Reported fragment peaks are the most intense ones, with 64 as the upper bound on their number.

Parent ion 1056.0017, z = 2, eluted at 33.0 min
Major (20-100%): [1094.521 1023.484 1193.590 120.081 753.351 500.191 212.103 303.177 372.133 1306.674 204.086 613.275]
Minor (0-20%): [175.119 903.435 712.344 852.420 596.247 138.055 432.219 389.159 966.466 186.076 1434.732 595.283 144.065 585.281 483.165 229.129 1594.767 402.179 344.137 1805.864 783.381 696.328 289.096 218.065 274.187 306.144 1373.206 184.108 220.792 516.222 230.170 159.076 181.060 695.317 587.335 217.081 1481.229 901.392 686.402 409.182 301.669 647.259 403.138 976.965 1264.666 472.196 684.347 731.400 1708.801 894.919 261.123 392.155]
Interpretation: SAFPNC(cam)QLVAGNVGTYEGAR
Chance of being right: 99%
Competing matches: none
Molecular formula: C90H139N27O30S | Theoretical neutral mass: 2109.9902 Da | Mass error: -0.6 ppm | Matched intensity: 77% | Cleavages seen: 17 of 19 | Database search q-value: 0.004 | Observed mass: 2109.989 Da | Order not shown by the fragments: S1-A2, G18-A19
Fragment assignments: 120.081 immonium F; 159.076 b2; 175.119 y1; 184.108 PN-CO internal; 212.103 PN internal; 229.129 y2-NH3; 289.096 C(cam)Q internal; 303.177 y3; 306.144 b3; 372.133 PNC(cam) internal; 402.179 C(cam)QL internal; 403.138 NC(cam)Q internal; 432.219 y4; 500.191 PNC(cam)Q internal; 516.222 NC(cam)QL internal; 595.283 y5; 613.275 PNC(cam)QL internal; 696.328 y6; 712.344 PNC(cam)QLV internal; 753.351 y7; 852.420 y8; 894.919 y17-NH3++; 901.392 b8-NH3; 903.435 y17++; 966.466 y9; 976.965 y18++; 1023.484 y10; 1094.521 y11; 1193.590 y12; 1306.674 y13; 1434.732 y14; 1594.767 y15; 1708.801 y16; 1805.864 y17

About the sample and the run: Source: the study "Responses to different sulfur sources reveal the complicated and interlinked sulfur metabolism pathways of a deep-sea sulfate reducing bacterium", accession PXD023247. Sample organism: Oceanidesulfovibrio marinus. The sample: run type: fraction series; strain: CS1; material: cells. Peptides were produced with trypsin as the protease. Setup: Q Exactive Plus, HCD.